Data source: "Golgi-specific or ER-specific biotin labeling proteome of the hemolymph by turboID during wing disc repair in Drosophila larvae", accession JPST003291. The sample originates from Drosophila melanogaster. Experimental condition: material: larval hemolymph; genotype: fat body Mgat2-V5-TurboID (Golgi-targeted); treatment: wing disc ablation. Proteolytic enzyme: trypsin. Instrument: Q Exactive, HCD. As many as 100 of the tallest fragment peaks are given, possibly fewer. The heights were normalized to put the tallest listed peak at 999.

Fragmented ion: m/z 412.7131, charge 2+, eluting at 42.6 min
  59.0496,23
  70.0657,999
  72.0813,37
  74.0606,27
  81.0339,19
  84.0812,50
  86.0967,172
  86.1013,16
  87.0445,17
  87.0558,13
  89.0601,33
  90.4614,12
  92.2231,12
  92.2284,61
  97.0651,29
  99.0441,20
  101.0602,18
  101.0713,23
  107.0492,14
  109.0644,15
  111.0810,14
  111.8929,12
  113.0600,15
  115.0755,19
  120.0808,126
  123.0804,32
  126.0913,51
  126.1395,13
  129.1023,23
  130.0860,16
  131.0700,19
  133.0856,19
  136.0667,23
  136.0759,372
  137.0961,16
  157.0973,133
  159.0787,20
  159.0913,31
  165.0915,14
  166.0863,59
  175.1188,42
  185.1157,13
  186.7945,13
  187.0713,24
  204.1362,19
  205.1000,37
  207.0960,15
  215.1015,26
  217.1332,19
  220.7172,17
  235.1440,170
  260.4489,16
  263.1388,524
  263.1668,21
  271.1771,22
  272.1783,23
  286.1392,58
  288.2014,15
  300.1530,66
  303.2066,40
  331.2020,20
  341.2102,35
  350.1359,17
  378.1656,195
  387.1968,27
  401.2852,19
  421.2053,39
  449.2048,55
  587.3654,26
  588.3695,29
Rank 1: YVDALPF - 0.65
Precursor neutral mass: 823.412 Da
Assignments:
* 70.07 = imm P
* 263.14 = b2
* 136.08 = imm Y
* 378.17 = b3
* 86.10 = imm L/I
* 235.14 = a2
* 120.08 = imm F
* 300.15 = DAL internal
* 166.09 = y1
* 286.14 = VDA internal
* 449.20 = b4
* 421.21 = a4
* 72.08 = imm V
* 215.10 = VD internal
* 187.07 = DA internal